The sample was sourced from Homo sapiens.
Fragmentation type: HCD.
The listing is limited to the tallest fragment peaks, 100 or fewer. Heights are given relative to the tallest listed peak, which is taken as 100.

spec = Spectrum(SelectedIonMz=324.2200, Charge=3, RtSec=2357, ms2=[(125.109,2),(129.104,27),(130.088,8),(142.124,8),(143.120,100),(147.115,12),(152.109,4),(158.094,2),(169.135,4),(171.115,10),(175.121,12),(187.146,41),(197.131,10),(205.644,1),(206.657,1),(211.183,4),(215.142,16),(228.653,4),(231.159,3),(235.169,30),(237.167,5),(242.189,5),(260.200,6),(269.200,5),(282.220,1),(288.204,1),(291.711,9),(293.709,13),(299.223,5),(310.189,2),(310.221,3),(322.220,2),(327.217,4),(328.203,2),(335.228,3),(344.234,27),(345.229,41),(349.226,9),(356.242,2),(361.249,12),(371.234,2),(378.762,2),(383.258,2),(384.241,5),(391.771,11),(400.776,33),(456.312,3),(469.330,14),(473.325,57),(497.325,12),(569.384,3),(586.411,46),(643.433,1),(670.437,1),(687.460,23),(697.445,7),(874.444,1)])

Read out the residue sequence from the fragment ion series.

The precursor ion (m/z 324.2200, charge 3+) has a neutral mass of 969.638 Da.

For the y series, read from the C-terminus and start from water plus a proton (19.018):
y1 147.115: +128.097 = K
y2 260.200: +113.085 = L/I
y3 361.249: +101.049 = T
From: last y ion; to: whole peptide (MH+); difference: 609.40 = a gap that this step does not resolve

The b ladder begins at 1.007 (a proton) and is read from the N-terminus:
b 171.115: +170.108 = a gap consistent with A + V, or G + L/I
b 327.217: +156.102 = R
b 384.241: +57.024 = G
b 497.325: +113.084 = L/I

From b 497.325, y 361.249 and the neutral mass: 113.08 = L/I

From these steps alone: [170.108 Da]RGLLTLK. Read L as L or I.

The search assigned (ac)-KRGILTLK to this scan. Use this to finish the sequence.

170.108: (ac)-K, 170.106 by calculation
Whole peptide: calculated 969.634 Da, measured 969.638.

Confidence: very high, 99%
Peaks accounted for:
- 147.115: y1
- 260.200: y2
- 361.249: y3
- 400.776: y7++
- 171.115: b1
- 327.217: b2
- 384.241: b3
- 497.325: b4
- 129.104: y1-H2O
- 130.088: y1-NH3
- 242.189: y2-H2O
- 391.771: y7-H2O++
- 310.189: b2-NH3
- 143.120: a1
- 299.223: a2
- 356.242: a3
- 469.330: a4